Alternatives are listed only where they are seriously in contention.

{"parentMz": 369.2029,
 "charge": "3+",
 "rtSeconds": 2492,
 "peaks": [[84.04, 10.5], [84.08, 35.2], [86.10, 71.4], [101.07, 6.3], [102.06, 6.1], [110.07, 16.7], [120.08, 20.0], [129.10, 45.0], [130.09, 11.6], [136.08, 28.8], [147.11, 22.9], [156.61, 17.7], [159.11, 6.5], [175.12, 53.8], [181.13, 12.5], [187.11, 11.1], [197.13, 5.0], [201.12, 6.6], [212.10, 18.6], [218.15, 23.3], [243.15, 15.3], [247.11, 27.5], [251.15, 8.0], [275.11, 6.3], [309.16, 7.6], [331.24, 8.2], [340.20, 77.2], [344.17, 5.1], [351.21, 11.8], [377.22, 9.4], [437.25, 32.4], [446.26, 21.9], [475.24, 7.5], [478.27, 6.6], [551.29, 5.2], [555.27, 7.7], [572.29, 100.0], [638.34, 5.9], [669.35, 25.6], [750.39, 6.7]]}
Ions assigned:
ion	m/z
y(1)	175.12
y(4)	572.29
y(5)	669.35
b(3)	243.15
b(4)	340.20
b(5)	437.25
y(2)-NH3	344.17
y(4)-NH3	555.27
int(GGP)	212.10
int(PPN)	309.16
immonium K-NH3	84.08
Putative peptide: KGGPPPPNWR, probability 99%
Formula: C51H76N16O12 | Bond coverage: 5 of 9 | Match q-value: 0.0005 | Organism: Homo sapiens | Residues the ladder does not order: K1-G3, P7-W9

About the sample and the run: The sample originates from Homo sapiens. Digest: trypsin. MS/MS on Q Exactive HF, fragmentation by HCD.